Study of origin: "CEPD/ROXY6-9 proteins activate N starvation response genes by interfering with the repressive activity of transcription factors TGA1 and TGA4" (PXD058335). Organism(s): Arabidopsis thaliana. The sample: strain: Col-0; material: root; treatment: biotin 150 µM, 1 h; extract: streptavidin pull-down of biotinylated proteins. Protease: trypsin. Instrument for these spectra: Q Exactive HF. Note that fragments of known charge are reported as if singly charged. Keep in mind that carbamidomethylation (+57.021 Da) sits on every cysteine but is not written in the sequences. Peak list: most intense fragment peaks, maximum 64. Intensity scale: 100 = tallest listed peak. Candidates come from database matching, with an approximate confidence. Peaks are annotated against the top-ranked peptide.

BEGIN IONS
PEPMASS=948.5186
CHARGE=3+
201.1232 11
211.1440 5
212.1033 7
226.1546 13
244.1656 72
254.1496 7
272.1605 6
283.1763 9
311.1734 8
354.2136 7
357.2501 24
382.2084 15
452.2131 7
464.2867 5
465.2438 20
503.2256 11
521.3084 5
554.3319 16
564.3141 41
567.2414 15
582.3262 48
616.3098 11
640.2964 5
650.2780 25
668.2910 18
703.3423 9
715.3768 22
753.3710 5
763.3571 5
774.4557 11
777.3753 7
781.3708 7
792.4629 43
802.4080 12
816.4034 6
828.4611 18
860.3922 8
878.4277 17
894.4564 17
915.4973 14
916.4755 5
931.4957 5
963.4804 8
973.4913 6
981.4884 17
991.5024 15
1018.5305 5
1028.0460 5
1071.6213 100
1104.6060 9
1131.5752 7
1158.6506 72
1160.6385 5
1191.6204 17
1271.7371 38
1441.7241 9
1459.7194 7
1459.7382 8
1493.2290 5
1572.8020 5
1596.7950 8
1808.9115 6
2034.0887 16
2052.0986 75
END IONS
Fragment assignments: 201.12 is b2; 211.14 is int PL; 212.10 is int PN; 226.15 is y2-H2O; 244.17 is y2; 254.15 is b3-H2O; 272.16 is b3; 311.17 is b4-H2O; 357.25 is y3; 452.21 is int PPEQ; 464.29 is int PGVPL; 465.24 is b6-H2O; 503.23 is int PNYQ; 554.33 is a7; 564.31 is b7-H2O; 567.24 is int PPEQD; 582.33 is b7; 616.31 is int PNYQL; 668.29 is int PPEQDT; 715.38 is int PNYQLV; 774.46 is b9-H2O; 792.46 is b9; 1071.62 is y9; 1158.65 is y10; 1271.74 is y11; 1441.72 is b15-H2O; 1459.74 is b15; 2034.09 is y18-H2O; 2052.10 is y18
Top hit: SIAGPGVPLPPEQDTLLSPNYQLVIPK (0.90)
Elemental formula: C131H211N31O39 | Calculated mass: 2842.5480 Da | Intensity explained: 69% | Cleavages seen: 10 of 26 | Taxon: Arabidopsis thaliana